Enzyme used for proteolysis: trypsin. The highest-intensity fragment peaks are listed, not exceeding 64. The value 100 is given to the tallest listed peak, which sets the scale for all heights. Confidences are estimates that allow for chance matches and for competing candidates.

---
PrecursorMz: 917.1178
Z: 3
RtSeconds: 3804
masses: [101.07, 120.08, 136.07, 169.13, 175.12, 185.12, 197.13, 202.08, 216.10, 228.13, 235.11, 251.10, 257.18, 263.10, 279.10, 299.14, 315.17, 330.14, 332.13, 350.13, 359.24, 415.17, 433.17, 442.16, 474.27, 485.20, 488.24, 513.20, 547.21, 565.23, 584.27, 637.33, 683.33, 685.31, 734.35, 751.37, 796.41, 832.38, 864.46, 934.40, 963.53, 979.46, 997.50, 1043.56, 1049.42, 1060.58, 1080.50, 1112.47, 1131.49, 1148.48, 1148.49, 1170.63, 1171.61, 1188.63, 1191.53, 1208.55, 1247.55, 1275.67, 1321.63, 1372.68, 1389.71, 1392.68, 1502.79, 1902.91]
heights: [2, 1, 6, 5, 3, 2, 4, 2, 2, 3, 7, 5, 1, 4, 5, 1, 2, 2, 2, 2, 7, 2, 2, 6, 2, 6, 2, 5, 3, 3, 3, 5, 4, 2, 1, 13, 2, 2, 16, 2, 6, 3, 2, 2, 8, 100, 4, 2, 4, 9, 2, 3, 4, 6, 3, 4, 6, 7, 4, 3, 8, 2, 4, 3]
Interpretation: DFSTNPNSADVVLNSQPVLNYDALR
Confidence: 99%
Modifications: none
Elemental formula: C119H185N33O42
Calculated mass: 2748.3355 Da
Precursor mass error: -1.4 ppm
Intensity explained: 79%
Bonds covered: 18 of 24
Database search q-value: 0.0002
Neutral mass: 2748.332 Da
Order not fixed by the main ion series: D1-F2, T4-N5, P6-A9, A23-L24
Fragment annotation: 101.07 -> immonium Q | 120.08 -> immonium F | 136.07 -> immonium Y | 169.13 -> internal PV-CO | 175.12 -> y1 | 197.13 -> internal PV | 202.08 -> internal NS | 216.10 -> internal TN | 228.13 -> internal LN | 235.11 -> a2 | 251.10 -> internal YD-CO | 263.10 -> b2 | 279.10 -> internal YD | 299.14 -> internal PNS | 315.17 -> internal LNS | 330.14 -> internal NSQ | 350.13 -> b3 | 359.24 -> y3 | 433.17 -> b4-H2O | 474.27 -> y4 | 485.20 -> internal PNSAD | 547.21 -> b5-H2O | 565.23 -> b5 | 584.27 -> internal PNSADV | 637.33 -> y5 | 734.35 -> y6-NH3 | 751.37 -> y6 | 864.46 -> y7 | 934.40 -> b9 | 963.53 -> y8 | 1043.56 -> y9-NH3 | 1049.42 -> b10 | 1060.58 -> y9 | 1148.49 -> b11 | 1170.63 -> y10-H2O | 1171.61 -> y10-NH3 | 1188.63 -> y10 | 1247.55 -> b12 | 1275.67 -> y11 | 1372.68 -> y12-NH3 | 1389.71 -> y12 | 1502.79 -> y13